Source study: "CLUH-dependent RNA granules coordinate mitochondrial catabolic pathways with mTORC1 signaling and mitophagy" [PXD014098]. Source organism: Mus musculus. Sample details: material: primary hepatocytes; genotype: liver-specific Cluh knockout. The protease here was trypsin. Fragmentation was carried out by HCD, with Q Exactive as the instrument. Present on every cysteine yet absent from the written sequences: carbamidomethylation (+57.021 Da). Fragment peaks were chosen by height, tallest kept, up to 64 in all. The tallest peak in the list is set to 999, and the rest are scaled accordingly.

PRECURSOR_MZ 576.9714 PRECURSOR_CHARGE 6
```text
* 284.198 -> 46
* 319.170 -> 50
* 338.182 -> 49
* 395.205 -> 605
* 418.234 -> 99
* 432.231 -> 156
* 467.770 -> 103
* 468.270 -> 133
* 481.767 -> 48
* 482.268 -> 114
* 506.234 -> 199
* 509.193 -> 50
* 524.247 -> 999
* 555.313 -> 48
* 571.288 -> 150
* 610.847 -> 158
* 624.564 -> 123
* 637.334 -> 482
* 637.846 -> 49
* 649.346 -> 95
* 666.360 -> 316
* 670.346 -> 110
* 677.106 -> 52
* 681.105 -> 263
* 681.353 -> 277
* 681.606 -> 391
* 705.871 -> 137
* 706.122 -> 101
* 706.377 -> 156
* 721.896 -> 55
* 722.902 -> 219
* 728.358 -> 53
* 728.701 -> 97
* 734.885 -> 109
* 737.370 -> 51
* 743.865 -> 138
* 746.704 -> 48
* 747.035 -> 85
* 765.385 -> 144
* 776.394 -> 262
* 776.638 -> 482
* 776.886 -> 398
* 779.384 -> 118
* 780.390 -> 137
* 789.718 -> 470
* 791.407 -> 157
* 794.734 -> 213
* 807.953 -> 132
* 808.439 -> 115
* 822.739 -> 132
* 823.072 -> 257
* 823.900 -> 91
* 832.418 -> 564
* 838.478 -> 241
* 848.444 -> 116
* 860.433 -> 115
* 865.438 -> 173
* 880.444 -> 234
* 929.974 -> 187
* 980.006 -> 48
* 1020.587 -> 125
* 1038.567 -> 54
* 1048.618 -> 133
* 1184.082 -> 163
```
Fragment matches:
ion	m/z
y2	338.182
y3	395.205
y4	524.247
y5	637.334
y5²⁺	319.170
y7	865.438
y20³⁺	794.734
y21³⁺	832.418
b7²⁺	432.231
b8²⁺	481.767
y4-H2O	506.234
int PCNH	509.193
Hits: {"IIKPCNHVLSLSFPIRRDDGSWEVIEGYR": "90%"}
PTMs: only the fixed ones | Elemental formula: C155H242N44O44S | Calculated mass: 3455.7772 Da | Backbone bonds with an ion: 8 of 28 | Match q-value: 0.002 | From protein: Glutamate dehydrogenase 1, mitochondrial (Glud1, P26443) | Residues: 108-136 | Taxon: Mus musculus | Measured neutral mass: 3455.785 Da | Residues whose order the peaks leave open: I1-H7, S10-W22, E23-V24, Y28-R29